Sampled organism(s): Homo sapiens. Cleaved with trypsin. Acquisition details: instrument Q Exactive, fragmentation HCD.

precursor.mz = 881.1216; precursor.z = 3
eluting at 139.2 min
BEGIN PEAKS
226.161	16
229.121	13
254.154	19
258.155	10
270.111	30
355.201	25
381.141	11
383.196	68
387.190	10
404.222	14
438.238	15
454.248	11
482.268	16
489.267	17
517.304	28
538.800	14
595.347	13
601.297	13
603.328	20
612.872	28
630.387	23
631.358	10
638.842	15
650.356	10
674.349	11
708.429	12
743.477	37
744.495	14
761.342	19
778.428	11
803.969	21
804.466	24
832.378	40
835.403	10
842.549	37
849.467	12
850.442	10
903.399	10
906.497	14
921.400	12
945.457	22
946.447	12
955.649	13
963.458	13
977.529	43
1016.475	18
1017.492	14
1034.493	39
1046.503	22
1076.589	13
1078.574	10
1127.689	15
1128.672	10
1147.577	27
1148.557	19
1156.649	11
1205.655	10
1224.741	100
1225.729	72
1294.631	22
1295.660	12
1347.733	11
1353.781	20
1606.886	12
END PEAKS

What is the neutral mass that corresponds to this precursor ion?
With 1.00728 as the proton mass, (m/z − 1.00728) × 3 = 2640.343 Da.

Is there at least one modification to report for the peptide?
Yep: carbamidomethylation on C22.

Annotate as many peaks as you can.
438.238,y3
601.297,y4
761.342,y5
832.378,y6
945.457,y7
1046.503,y8
1147.577,y9
1294.631,y10
650.356,b7
778.428,b9
849.467,b10
906.497,b11
977.529,b12
489.267,b12^2
1076.589,b13
538.800,b13^2
1205.655,b14
603.328,b14^2
638.842,b15^2
1347.733,b16
674.349,b16^2

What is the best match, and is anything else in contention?
GATGHLLGAAGAVEAAFTTLAC(cam)YYQK
Chance of being right: 99%
Next best: nothing close
Probably co-isolated: ITFTGEADQAPGVEPGDIVLLLQEK, 3+, precursor 880.81. Ions: y4 517.304, y5 630.387, y6 743.477, b10 1034.493, y12 1353.781